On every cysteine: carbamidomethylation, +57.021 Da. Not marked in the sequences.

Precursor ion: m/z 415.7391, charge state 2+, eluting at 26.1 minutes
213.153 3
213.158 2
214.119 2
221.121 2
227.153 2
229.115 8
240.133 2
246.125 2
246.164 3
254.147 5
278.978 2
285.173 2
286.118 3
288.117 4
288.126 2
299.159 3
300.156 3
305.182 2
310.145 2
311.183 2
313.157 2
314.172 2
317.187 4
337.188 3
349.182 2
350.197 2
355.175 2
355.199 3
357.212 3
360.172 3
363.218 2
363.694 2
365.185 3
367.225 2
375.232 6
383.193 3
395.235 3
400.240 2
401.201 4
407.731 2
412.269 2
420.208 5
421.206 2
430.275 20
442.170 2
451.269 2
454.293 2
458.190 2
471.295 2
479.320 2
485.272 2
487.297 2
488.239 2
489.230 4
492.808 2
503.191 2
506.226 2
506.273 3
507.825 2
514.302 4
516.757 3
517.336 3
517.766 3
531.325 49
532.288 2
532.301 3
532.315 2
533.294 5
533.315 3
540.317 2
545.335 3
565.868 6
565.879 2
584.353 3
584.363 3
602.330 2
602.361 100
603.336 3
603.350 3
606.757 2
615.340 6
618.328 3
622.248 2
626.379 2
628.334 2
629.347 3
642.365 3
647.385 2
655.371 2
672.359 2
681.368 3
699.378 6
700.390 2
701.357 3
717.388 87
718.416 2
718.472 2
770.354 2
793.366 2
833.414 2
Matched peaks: 317.187 y3, 430.275 y4, 531.325 y5, 602.361 y6, 717.388 y7, 229.115 b2, 300.156 b3, 401.201 b4, 514.302 y5-NH3, 584.353 y6-H2O, 699.378 y7-H2O, 350.197 y7-H2O(2+), 383.193 b4-H2O, 288.117 DAT internal, 357.212 ATLA internal
Plausible peptides:
1. LDATLAAR, near certain, 99%
Calculated monoisotopic mass: 829.4658 Da
Precursor error: -2.5 ppm
Explained intensity: 58%
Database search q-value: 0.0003
Species: Candidatus Lokiarchaeum
Observed mass: 829.464 Da
Residues the ladder does not order: A6-R8

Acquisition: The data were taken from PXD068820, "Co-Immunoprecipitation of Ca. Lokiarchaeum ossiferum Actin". Organism(s): Candidatus Lokiarchaeum ossiferum. Conditions of this sample: material: formaldehyde-crosslinked cell lysate; treatment: anti-Lokiactin antibody pull-down; extract: immunoprecipitation, on-bead digest. The proteins had been digested by trypsin. These spectra were measured on timsTOF HT.